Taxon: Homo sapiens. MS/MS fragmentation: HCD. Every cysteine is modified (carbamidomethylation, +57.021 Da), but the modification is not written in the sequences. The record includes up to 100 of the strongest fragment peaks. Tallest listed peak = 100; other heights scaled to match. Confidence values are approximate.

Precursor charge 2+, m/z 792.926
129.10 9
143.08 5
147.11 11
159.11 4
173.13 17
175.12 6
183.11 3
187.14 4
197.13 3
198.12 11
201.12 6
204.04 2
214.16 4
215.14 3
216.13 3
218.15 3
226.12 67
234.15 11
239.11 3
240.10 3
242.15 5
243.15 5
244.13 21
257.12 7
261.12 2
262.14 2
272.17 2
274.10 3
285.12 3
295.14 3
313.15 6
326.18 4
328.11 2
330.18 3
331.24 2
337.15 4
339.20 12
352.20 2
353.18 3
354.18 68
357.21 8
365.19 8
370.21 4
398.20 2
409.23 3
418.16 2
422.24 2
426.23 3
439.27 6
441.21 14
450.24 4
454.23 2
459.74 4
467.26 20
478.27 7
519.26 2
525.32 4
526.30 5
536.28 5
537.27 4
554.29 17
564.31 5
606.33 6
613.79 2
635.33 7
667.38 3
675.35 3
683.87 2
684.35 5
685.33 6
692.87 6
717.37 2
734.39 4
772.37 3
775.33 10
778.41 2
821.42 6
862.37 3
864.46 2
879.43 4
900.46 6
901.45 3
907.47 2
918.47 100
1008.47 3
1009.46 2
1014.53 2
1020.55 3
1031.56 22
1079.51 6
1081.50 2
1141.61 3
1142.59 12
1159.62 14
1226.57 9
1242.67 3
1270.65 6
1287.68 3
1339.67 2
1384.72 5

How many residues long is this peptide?
A total of 14 residues.

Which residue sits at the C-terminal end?
Lysine, written K.

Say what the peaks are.
m/z 129.10: y1-H2O
m/z 147.11: y1
m/z 173.13: a2
m/z 183.11: b2-H2O
m/z 198.12: PQ-CO internal
m/z 201.12: b2
m/z 214.16: QL-CO internal
m/z 216.13: y2-H2O
m/z 226.12: PQ internal
m/z 234.15: y2
m/z 242.15: QL internal
m/z 257.12: QQ internal
m/z 295.14: PSQ-H2O internal
m/z 313.15: PSQ internal
m/z 339.20: LPQ internal
m/z 354.18: PQQ internal
m/z 365.19: y3
m/z 370.21: QQL internal
m/z 426.23: b4
m/z 441.21: PSQQ internal
m/z 459.74: y8^2
m/z 467.26: LPQQ internal
m/z 478.27: y4
m/z 526.30: a5
m/z 536.28: b5-H2O
m/z 537.27: b5-NH3
m/z 554.29: b5
m/z 564.31: PQQLP internal
m/z 606.33: y5
m/z 635.33: y11-H2O^2
m/z 667.38: b6
m/z 683.87: y12-H2O^2
m/z 684.35: y12-NH3^2
m/z 685.33: PSQQLM internal
m/z 692.87: y12^2
m/z 717.37: y6-NH3
m/z 734.39: y6
m/z 821.42: y7
m/z 900.46: y8-H2O
m/z 901.45: y8-NH3
m/z 918.47: y8
m/z 1014.53: y9-NH3
m/z 1031.56: y9
m/z 1141.61: y10-H2O
m/z 1142.59: y10-NH3
m/z 1159.62: y10
m/z 1270.65: y11-NH3
m/z 1287.68: y11
m/z 1384.72: y12

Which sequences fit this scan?
SLPQQLPSQQLMSK (0.99)